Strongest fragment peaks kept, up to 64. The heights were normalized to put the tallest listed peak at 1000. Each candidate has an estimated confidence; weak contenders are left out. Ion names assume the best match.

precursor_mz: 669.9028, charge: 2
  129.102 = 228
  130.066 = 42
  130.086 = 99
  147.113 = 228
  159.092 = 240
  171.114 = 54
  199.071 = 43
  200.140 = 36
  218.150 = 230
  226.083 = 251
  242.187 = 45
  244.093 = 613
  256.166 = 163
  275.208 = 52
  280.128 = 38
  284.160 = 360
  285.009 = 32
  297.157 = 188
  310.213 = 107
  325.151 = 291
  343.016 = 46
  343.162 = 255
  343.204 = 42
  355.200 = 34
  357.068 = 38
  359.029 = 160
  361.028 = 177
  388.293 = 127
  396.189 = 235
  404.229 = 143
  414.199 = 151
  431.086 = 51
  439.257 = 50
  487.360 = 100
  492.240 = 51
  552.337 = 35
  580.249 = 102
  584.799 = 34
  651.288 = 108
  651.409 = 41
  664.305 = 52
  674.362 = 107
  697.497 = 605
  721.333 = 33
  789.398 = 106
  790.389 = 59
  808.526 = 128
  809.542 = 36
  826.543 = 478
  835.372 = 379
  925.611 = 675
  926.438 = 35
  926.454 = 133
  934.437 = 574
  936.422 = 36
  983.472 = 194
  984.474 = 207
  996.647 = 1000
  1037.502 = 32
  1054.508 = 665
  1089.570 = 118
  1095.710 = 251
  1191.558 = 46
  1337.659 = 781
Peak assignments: 147.113 [y1 +K], 275.208 [y2 +K], 388.293 [y3 +L], 487.360 [y4 +V], 697.497 [y6 +PI], 826.543 [y7 +E], 925.611 [y8 +V], 996.647 [y9 +A], 1095.710 [y10 +V], 244.093 [b2 +EN], 343.162 [b3 +V], 414.199 [b4 +A], 129.102 [y1-H2O], 130.086 [y1-NH3], 808.526 [y7-H2O], 226.083 [b2-H2O], 325.151 [b3-H2O], 396.189 [b4-H2O], 171.114 [int(VA)], 242.187 [int(LK)], 310.213 [int(PIV)], 439.257 [int(VEPI)]
Possible peptides:
#1 ENVAVEPIVLKK, probability 99%
Modified residues: none
Precursor error: -0.6 ppm
Cleavages seen: 9 of 11
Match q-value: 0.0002
Protein: Uncharacterized protein LOC113501910 isoform X1 (LOC113501910, A0A7E5WED3)
Location: 143-154
Protein's organism: Trichoplusia ni
Measured neutral mass: 1337.791 Da
Stretches of unproven order: E1-N2, P7-I8

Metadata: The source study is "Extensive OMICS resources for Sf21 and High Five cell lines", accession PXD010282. Organisms in this study: Spodoptera frugiperda and Trichoplusia ni. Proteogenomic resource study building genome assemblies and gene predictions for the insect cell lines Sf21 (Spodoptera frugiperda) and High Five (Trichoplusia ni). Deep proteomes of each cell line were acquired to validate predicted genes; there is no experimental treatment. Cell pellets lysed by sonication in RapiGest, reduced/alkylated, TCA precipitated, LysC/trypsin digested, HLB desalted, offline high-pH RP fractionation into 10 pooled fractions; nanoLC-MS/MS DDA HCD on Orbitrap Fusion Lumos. Conditions of this sample: strain: High Five; material: cells; extract: tryptic peptides, high pH reversed-phase prefractionated; method: MaxQuant Andromeda peak list, HCD FTMS. For digestion, trypsin was used. Peaks come from MaxQuant's processed lists, in which most multiply charged fragments are given as 1+.